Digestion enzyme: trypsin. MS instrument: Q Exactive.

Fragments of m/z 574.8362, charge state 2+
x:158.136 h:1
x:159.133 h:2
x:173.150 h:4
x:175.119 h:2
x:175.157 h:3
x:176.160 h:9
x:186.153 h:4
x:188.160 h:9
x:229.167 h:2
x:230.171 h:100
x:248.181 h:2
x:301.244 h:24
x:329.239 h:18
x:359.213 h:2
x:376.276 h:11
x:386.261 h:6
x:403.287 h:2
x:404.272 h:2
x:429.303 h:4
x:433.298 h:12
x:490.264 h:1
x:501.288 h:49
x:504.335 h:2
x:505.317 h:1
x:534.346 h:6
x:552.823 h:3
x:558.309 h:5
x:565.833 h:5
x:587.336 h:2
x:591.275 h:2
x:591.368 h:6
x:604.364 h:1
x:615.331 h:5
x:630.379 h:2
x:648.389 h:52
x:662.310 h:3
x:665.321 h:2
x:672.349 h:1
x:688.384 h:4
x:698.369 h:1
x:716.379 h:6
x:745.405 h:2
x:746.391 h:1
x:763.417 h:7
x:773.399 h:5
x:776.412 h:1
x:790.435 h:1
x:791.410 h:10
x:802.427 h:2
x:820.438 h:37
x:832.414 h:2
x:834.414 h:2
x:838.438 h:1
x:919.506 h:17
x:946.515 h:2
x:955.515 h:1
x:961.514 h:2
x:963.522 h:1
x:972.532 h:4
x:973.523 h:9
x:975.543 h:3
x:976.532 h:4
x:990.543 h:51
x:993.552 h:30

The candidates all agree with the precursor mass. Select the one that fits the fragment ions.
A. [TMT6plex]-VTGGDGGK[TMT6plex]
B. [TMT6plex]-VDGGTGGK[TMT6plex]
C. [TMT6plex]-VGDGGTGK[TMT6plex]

Best fit: C

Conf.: confident
Fragment assignments: intact tag 230.171 | a1 301.244 | b1 329.239 | y1 376.276 | b2 386.261 | y2 433.298 | b3 501.288 | y3 534.346 | b4 558.309 | parent-H2O++ 565.833 | a5 587.336 | y4 591.368 | b5 615.331 | y5-H2O 630.379 | y5 648.389 | a6 688.384 | b6-H2O 698.369 | b6 716.379 | y6-H2O 745.405 | y6-NH3 746.391 | y6 763.417 | b7 773.399 | y7-H2O 802.427 | y7 820.438